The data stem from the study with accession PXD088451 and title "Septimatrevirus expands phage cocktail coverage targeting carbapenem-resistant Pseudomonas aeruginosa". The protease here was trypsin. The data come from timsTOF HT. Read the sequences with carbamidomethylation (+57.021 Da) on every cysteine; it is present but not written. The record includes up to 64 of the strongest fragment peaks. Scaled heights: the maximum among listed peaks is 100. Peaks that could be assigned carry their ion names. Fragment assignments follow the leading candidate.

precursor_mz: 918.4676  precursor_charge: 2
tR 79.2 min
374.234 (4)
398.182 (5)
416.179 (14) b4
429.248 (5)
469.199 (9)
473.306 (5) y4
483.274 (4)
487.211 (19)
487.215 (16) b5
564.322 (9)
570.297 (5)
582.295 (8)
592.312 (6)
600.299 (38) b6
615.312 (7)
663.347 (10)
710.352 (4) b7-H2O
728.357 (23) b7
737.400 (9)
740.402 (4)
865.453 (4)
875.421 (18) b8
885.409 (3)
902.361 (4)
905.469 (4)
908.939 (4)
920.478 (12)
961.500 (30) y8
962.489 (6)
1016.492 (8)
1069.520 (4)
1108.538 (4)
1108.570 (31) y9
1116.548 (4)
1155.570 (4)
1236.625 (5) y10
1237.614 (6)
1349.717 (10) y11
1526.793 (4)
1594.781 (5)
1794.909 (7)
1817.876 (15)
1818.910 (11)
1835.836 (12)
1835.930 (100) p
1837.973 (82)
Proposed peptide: SAQEALQFPDFEVVQK, highly likely, 90%
Formula: C83H126N20O27 | Monoisotopic mass: 1834.9101 Da | Mass error: +5.7 ppm | Matched intensity: 49% | From protein: Phage protein (A0A6M4B7G0) | Residues: 20-35 | Observed mass: 1834.921 Da | Cleavage: one end was not made by the enzyme